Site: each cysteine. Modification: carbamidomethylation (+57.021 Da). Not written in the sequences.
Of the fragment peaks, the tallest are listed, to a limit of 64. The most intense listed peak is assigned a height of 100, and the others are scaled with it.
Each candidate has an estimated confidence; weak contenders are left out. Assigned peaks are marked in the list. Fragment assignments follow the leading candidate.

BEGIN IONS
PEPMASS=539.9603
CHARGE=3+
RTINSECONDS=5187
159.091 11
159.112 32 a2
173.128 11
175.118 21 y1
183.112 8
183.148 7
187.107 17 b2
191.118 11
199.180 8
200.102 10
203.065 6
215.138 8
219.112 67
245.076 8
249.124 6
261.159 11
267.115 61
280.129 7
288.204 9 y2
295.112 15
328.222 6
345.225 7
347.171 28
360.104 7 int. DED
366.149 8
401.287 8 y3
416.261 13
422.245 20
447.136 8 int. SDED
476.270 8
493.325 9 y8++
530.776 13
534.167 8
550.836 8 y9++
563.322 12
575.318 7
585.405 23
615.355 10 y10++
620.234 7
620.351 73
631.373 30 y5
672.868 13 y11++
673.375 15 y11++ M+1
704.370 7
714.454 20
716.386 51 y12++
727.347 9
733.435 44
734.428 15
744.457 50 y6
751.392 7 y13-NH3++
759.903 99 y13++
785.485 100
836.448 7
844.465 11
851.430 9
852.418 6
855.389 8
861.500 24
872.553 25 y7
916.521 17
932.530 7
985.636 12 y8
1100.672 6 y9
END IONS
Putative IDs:
1) VSSDEDLKLTELLR (very strong, 99%)
Mods: none; Error: -1.9 ppm; Explained intensity: 36%; Bonds covered: 12 of 13; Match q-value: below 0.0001; Residues whose order the peaks leave open: T10-E11
Probable co-eluting peptide: YMAEALLLR [z=2] - b2 295.112, b3 366.149, y5 585.405, y7 785.485, y8 916.521

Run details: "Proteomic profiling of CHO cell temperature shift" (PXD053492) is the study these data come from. The sample was sourced from Cricetulus griseus. Conditions of this sample: strain: CHO-K1 (monoclonal antibody producing); material: cells; medium: SFM-II; treatment: temperature shift to 31 °C. The enzyme used for digestion was trypsin. The fragmentation method was HCD, and the measurements were made on Orbitrap Eclipse.